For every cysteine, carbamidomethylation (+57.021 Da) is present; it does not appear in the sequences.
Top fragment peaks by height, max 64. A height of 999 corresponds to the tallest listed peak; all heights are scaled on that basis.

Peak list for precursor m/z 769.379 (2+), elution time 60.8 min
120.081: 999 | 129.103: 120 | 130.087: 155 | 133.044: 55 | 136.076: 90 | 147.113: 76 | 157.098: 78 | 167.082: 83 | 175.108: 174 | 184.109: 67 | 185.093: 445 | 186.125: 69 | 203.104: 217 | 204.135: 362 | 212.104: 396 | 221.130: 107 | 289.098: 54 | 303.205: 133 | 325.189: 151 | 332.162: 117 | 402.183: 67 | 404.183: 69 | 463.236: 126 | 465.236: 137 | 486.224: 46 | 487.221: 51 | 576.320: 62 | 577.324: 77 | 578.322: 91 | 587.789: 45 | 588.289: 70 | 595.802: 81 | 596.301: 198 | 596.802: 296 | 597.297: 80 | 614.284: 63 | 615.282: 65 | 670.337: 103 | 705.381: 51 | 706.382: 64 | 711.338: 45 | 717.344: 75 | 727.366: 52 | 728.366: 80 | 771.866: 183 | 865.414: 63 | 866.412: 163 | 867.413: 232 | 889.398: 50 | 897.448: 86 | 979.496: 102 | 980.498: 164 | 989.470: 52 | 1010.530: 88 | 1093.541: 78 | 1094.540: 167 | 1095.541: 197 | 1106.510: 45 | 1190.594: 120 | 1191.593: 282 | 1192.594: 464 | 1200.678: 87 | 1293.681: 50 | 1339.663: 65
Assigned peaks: 120.081 (imm. F); 129.103 (y_1-H2O); 130.087 (y_1-NH3); 133.044 (imm. C(cam)); 147.113 (y_1); 175.108 (a_2); 185.093 (b_2-H2O); 186.125 (y_2-H2O); 203.104 (b_2); 204.135 (y_2); 303.205 (y_3); 325.189 (int. PNL); 332.162 (b_3-H2O); 402.183 (int. LCQ); 463.236 (y_4); 576.320 (y_5)
Best hit: TTFPNLCQLCVGK 99%
Elemental formula: C66H108N18O20S2
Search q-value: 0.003

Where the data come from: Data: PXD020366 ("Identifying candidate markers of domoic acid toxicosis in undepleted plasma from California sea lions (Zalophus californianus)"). Source organism: Zalophus californianus. Sample details: material: plasma, undepleted. Digestion was done with trypsin. The measurements were made on Orbitrap Fusion Lumos.